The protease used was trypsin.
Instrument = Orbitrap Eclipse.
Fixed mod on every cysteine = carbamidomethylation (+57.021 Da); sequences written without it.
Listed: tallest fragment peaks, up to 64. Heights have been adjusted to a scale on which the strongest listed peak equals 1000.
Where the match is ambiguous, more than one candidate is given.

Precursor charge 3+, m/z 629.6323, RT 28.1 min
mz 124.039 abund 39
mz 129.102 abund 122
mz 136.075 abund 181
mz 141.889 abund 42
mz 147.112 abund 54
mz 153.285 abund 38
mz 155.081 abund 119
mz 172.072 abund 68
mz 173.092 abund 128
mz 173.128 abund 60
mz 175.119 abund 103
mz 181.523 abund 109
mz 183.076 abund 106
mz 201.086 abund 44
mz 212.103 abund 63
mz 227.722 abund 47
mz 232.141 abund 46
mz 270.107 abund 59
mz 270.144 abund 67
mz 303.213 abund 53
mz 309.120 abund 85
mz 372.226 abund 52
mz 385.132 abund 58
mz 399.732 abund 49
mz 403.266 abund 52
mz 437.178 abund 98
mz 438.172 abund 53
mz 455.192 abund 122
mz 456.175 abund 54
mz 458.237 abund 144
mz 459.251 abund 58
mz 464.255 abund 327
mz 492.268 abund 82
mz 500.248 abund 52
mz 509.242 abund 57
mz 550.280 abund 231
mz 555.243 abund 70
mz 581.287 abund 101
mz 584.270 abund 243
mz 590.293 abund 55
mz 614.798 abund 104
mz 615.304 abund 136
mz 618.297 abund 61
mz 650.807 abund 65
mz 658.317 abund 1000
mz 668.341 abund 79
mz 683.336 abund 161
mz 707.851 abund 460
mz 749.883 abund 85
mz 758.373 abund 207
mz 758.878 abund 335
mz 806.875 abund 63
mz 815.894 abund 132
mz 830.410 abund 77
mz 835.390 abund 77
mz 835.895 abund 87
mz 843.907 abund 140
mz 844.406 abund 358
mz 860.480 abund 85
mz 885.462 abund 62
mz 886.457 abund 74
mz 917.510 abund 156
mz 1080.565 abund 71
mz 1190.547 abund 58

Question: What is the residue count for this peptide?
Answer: Length: 18 residues.

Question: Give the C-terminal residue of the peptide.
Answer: Arginine, symbol R.

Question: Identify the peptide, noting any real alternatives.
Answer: EAGNTVSEGDELARPGER [99%]

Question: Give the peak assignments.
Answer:
- 175.119: y1 +R
- 458.237: y4 +PGE
- 399.732: y7++ +LAR
- 464.255: y8++ +E
- 550.280: y10++ +GD
- 614.798: y11++ +E
- 658.317: y12++ +S
- 707.851: y13++ +V
- 758.373: y14++ +T
- 843.907: y16++ +GN
- 201.086: b2 +EA
- 668.341: y6-NH3
- 806.875: y15-NH3++
- 835.390: y16-NH3++
- 183.076: b2-H2O
- 455.192: b5-H2O
- 456.175: b5-NH3
- 555.243: b6-NH3
- 173.092: a2
- 155.081: internal PG
- 172.072: internal GN
- 615.304: y11++ 13C
- 758.878: y14++ 13C
- 835.895: y16-NH3++ 13C
Likely interfering peptide: KPGDDAVTM[Oxidation]GEGM[Oxidation]NYGSLEQQKK [z=4] - y1 147.112, y3 403.266, b6 584.270, b7 683.336, y7 860.480, y8 917.510, y9 1080.565